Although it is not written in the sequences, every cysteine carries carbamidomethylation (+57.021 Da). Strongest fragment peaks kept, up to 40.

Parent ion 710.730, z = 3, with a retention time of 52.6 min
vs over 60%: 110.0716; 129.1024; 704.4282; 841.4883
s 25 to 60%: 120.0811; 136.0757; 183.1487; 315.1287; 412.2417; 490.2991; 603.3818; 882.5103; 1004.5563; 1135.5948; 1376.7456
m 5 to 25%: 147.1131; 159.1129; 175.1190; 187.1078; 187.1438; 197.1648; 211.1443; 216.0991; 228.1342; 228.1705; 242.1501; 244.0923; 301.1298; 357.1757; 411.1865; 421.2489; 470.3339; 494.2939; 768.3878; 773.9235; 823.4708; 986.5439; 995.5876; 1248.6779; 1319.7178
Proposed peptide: KVLNEAVGALMYHTITLTR (high)
Mods: none | Molecular formula: C95H160N26O27S | Calculated mass: 2129.1667 Da | Backbone bonds with an ion: 12 of 18 | Protein match: C-terminal-binding protein 1 (CTBP1, Q13363) | Position in protein: 65-83
Labelled peaks:
175.1190  y1
490.2991  y4
603.3818  y5
704.4282  y6
841.4883  y7
421.2489  y7²⁺
1004.5563  y8
1135.5948  y9
1248.6779  y10
1319.7178  y11
1376.7456  y12
773.9235  y14²⁺
228.1705  b2
882.5103  b9
995.5876  b10
823.4708  y7-H2O
412.2417  y7-H2O²⁺
986.5439  y8-H2O
211.1443  b2-NH3
216.0991  NE-CO internal
228.1342  LN internal
242.1501  GAL internal
244.0923  NE internal
301.1298  YH internal
315.1287  NEA internal
357.1757  LNE internal
110.0716  imm H
136.0757  imm Y

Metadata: In terms of species, the sample is from Homo sapiens. These are HCD spectra.